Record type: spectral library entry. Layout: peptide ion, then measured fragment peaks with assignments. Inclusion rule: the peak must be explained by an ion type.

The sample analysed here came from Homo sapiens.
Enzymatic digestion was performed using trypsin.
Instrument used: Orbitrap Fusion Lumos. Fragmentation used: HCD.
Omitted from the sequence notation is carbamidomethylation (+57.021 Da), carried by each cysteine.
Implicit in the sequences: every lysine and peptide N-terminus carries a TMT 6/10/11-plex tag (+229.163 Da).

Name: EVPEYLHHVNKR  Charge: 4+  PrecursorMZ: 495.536
(110.071 57) [immonium H];(136.075 53) [immonium Y]
(175.118 19) [y(1)];(230.170 44) [whole tag]
(340.540 19) [y(6)^3];(359.213 45) [b(1)]
(373.248 22) [y(4)^2];(430.286 15) [a(2)]
(441.777 83) [y(5)^2];(458.281 100) [b(2)]
(510.306 80) [y(6)^2];(566.848 35) [y(7)^2]
(648.380 24) [y(8)^2];(656.384 12) [a(4)]
(684.375 73) [b(4)];(819.442 15) [a(5)]
(847.439 38) [b(5)];(960.523 13) [b(6)]
Chance of being right: 0.99

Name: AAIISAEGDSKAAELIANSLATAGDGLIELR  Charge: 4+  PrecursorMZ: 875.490
(175.119 10) [y(1)];(202.082 6) [internal NS]
(288.203 18) [y(2)];(417.247 9) [y(3)]
(485.329 16) [b(3)];(530.330 8) [y(4)]
(598.414 16) [b(4)];(685.445 10) [b(5)]
(700.436 41) [y(6)];(751.435 24) [b(11)^2]
(756.483 9) [b(6)];(786.954 21) [b(12)^2]
(815.462 10) [y(7)];(822.473 20) [b(13)^2]
(872.484 64) [y(8)];(885.523 10) [b(7)]
(886.993 100) [b(14)^2];(1000.077 41) [b(16)^2]
(1035.595 31) [b(17)^2];(1044.568 44) [y(10)]
(1057.573 9) [b(9)];(1092.616 12) [b(18)^2]
(1097.595 10) [y(11)-H2O];(1115.604 46) [y(11)]
(1127.128 13) [b(19)-H2O^2];(1136.132 7) [b(19)^2]
(1228.690 9) [y(12)]
Chance of being right: 0.99